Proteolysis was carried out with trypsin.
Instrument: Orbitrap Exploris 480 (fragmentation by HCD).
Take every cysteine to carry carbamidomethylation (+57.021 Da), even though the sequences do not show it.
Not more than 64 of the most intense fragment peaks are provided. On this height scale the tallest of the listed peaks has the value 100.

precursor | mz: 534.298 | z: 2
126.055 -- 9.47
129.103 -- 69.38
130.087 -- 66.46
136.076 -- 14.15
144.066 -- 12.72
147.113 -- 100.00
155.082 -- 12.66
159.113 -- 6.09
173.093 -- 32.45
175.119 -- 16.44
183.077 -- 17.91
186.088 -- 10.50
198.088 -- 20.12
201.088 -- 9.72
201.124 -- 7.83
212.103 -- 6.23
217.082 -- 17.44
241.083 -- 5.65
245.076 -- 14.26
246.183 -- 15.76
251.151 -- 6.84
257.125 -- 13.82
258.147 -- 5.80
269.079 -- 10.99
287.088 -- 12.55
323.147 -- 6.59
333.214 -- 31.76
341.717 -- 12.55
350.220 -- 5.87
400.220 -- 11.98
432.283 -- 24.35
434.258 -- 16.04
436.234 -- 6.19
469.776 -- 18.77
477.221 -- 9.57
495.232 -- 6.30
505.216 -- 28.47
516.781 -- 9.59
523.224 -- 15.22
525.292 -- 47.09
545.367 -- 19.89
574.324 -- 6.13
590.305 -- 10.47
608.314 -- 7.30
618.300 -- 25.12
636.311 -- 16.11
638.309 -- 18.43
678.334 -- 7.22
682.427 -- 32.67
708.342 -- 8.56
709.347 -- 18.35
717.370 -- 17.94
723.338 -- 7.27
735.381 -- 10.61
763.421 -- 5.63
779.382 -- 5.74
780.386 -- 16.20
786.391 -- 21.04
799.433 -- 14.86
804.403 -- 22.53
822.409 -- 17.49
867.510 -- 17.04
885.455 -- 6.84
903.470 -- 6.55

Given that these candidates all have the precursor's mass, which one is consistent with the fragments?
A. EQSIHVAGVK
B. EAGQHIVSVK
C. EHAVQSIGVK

The answer is EAGQHIVSVK, option B.

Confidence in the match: confident
Peak identities: y1 147.11 | y2 246.18 | y3 333.21 | y4 432.28 | y5 545.37 | y6 682.43 | y6++ 341.72 | y8 867.51 | y8++ 434.26 | y9++ 469.78 | b2 201.09 | b5 523.22 | b6 636.31 | b7 735.38 | b8 822.41 | y1-H2O 129.10 | y1-NH3 130.09 | b2-H2O 183.08 | b5-H2O 505.22 | b6-H2O 618.30 | b7-H2O 717.37 | b8-H2O 804.40 | b9-H2O 903.47 | a2 173.09 | a5 495.23 | a6 608.31 | precursor-H2O++ 525.29 | internal GQ 186.09 | internal HI 251.15 | internal AGQ 257.13 | internal GQH 323.15 | internal HIV 350.22 | internal GQHI 436.23